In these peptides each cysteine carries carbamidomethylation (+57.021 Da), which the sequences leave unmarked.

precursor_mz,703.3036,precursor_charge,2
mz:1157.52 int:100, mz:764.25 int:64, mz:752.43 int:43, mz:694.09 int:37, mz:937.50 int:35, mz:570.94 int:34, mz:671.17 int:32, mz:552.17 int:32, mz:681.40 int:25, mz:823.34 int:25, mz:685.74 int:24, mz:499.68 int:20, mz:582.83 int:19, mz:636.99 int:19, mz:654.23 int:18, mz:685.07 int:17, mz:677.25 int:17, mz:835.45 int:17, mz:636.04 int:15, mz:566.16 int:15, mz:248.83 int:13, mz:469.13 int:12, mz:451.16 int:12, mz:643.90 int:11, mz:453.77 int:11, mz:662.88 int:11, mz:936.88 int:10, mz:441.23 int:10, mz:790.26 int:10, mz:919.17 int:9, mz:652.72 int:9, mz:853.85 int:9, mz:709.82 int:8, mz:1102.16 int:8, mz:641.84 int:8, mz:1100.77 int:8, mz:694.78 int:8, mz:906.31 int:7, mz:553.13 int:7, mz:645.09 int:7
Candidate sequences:
1. TM(+15.99)GYNAAETFER: high
Mass error: -3.8 ppm
Intensity explained: 52%
Bonds covered: 8 of 11
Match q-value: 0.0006
Protein's organism: Trichococcus patagoniensis
Residues whose order the peaks leave open: G3-Y4, T9-F10, E11-R12
Annotated peaks:
| m/z | ion |
|---|---|
| 248.83 | b2 |
| 441.23 | a4 |
| 451.16 | y3 or b4-H2O |
| 469.13 | b4 |
| 552.17 | y4 |
| 553.13 | y4+i |
| 566.16 | b5-NH3 |
| 643.90 | y11-H2O²⁺ |
| 652.72 | y11²⁺ |
| 654.23 | b6 |
| 681.40 | y5 |
| 694.09 | precursor-H2O²⁺ |
| 752.43 | y6 |
| 823.34 | y7 |
| 937.50 | y8 |
| 1102.16 | b10 |
| 1157.52 | y10 |

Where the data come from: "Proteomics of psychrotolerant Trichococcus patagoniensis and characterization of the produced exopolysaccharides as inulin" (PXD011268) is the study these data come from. Species of origin: Trichococcus patagoniensis. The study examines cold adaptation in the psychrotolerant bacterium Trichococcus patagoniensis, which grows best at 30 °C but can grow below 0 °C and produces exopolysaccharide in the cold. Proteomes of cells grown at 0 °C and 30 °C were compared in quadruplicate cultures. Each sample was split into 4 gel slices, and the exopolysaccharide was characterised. Sample details: strain: DSM 18806T; material: cells; treatment: growth at 0 °C; extract: French press lysate, in-gel tryptic digest; fraction: gel slice c. The peptides come from proteins digested with trypsin. For these measurements the instrument was LTQ Orbitrap and fragmentation was done by CID. Low-resolution MS/MS; allow 0.5 m/z on fragment masses.